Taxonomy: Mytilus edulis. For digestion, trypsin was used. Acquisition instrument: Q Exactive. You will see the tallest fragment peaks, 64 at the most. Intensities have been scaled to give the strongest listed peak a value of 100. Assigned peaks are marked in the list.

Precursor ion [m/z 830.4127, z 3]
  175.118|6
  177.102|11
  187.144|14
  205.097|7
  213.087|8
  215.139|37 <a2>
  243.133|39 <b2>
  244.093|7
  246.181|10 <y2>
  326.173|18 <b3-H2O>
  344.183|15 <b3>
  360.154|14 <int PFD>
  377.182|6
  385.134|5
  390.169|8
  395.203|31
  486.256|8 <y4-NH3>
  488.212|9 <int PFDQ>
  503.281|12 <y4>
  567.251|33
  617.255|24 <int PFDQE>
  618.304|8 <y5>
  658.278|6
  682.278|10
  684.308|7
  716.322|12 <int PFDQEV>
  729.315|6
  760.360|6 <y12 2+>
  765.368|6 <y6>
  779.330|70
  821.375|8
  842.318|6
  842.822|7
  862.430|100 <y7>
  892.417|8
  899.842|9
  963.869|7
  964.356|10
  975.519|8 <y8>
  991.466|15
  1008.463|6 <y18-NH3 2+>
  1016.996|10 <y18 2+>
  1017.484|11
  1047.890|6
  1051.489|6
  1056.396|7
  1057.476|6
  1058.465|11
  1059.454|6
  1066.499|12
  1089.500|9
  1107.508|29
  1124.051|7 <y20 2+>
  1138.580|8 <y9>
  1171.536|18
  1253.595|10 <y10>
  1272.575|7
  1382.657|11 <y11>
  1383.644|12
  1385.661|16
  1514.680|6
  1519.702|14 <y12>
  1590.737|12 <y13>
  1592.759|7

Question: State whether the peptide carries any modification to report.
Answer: Modifications to report: none.

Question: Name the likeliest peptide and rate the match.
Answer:
- IETLNGTAVAHEDYIPFDQEVK - 99%

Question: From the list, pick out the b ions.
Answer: b2 and b3.

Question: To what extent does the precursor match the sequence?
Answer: Against the calculated m/z of 830.4113, the error is +1.6 ppm.